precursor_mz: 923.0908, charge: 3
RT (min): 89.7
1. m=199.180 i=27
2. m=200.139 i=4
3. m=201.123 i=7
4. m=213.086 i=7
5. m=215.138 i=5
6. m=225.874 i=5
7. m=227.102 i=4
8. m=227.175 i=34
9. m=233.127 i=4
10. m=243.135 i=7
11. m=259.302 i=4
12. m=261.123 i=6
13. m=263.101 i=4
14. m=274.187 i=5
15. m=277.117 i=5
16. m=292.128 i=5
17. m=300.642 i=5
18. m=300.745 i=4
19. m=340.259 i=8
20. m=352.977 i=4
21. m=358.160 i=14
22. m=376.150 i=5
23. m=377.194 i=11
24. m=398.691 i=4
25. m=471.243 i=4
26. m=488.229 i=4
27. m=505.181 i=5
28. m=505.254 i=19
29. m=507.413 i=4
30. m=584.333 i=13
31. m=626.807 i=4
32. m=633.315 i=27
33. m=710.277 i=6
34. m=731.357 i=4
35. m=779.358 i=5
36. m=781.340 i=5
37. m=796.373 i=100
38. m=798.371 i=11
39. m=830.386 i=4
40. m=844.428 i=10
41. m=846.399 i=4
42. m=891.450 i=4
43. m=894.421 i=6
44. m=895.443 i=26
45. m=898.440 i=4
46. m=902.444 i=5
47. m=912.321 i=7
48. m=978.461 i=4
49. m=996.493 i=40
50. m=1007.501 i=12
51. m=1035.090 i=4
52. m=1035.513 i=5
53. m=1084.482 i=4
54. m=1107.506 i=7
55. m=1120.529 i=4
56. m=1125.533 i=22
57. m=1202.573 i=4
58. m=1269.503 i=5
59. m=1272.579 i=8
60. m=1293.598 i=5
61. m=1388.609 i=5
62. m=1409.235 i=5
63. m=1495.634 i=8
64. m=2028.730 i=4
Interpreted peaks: 199.18: a2, 201.12: internal-TV, 213.09: internal-DP, 215.14: internal-IE-CO, 227.18: b2, 233.13: internal-PY-CO, 243.14: internal-IE, 261.12: internal-PY, 263.10: internal-DF, 274.19: y2, 277.12: internal-FE, 292.13: internal-YQ, 340.26: b3, 358.16: internal-IED, 376.15: internal-DPY, 377.19: y3, 398.69: y6^2, 471.24: internal-IIED, 488.23: y4-NH3, 505.25: y4, 584.33: b5, 633.32: y5, 710.28: internal-PYYGND, 779.36: y6-NH3, 796.37: y6, 895.44: y7, 996.49: y8, 1007.50: b8, 1125.53: y9, 1293.60: b11
ID: LIIEDPYYGNDSDFETVYQQCVR - 0.99
PTMs: none
Elemental formula: C123H179N29O42S
Monoisotopic mass: 2766.2483 Da
Bonds covered: 13 of 22
From protein: Low molecular weight phosphotyrosine protein phosphatase (ACP1, P24666)
Specificity: one end was not made by the enzyme

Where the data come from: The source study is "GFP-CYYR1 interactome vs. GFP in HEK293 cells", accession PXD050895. Sampled organism(s): Homo sapiens. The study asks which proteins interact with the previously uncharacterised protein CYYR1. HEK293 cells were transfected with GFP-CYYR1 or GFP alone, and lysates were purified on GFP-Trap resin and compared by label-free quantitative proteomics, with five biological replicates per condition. Experimental condition: strain: HEK293; material: cell lysate; extract: GFP-Trap affinity pull-down. Proteins were proteolysed with trypsin. Spectra were recorded on Q Exactive HF-X using HCD fragmentation.